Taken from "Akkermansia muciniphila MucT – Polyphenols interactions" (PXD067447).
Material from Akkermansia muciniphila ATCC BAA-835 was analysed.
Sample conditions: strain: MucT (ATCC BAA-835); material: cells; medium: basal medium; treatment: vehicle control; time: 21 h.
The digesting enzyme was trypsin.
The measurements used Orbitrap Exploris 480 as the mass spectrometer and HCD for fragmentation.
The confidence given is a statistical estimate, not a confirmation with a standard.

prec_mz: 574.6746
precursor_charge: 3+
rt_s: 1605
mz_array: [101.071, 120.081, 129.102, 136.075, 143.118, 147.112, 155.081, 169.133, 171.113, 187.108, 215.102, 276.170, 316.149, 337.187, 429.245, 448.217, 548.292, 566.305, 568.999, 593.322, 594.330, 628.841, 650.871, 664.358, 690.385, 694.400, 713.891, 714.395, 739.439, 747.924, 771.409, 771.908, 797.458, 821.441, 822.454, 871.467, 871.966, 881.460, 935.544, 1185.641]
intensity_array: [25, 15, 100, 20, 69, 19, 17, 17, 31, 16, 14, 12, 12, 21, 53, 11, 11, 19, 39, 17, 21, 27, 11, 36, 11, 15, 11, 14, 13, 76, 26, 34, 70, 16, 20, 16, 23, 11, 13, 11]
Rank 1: KVSDRLAGGVGFLFKK, high
Modified residues: none
Elemental formula: C80H132N22O20
Monoisotopic mass: 1720.9988 Da
Mass error: +1.8 ppm
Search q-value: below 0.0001
Measured neutral mass: 1721.002 Da
Order taken from the database: S3-F12, F14-K15
Matched peaks: 120.081 [Imm-F], 129.102 [y1-18], 147.112 [y1], 568.999 [precursor-17^3+], 594.330 [b12^2+], 650.871 [b13^2+], 747.924 [y14^2+], 797.458 [y15^2+]
Further peaks fit a co-eluting peptide: AVQGPVTVDVAASYLQKHPNAK/4 at m/z 574.06, with 171.113 [b2], 429.245 [y4], 566.305 [y5], 694.400 [y6], 822.454 [y7], 935.544 [y8], 1185.641 [y10]